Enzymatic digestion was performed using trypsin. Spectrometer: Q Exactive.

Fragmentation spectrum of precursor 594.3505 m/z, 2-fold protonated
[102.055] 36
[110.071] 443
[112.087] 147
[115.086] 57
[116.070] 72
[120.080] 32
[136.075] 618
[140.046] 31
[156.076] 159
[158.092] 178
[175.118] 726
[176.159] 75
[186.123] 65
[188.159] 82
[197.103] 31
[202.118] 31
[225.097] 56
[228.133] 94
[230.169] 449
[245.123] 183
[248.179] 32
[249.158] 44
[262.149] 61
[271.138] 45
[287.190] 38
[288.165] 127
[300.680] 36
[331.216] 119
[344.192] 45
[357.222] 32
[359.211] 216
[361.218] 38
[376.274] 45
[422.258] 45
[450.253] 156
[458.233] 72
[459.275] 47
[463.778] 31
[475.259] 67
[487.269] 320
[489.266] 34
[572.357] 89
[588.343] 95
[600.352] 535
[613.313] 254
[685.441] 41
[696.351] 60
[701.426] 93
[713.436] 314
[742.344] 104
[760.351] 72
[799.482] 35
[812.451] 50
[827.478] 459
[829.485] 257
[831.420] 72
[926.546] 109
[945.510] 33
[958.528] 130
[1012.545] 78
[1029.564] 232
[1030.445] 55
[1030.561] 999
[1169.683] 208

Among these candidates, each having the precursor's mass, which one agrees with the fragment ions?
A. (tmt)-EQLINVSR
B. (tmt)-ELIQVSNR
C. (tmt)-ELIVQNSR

A fits best.

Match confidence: 99%
Assignments:
102.055,E immonium
112.087,R-NH3 immonium
158.092,y1-NH3
175.118,y1
228.133,internal-IN
230.169,tag ion
245.123,y2-NH3
262.149,y2
331.216,a1
344.192,y3-NH3
359.211,b1
361.218,y3
458.233,y4-NH3
459.275,a2
475.259,y4
487.269,b2
572.357,a3
588.343,y5
600.352,b3
685.441,a4
701.426,y6
713.436,b4
799.482,a5
812.451,y7-NH3
827.478,b5
829.485,y7
926.546,b6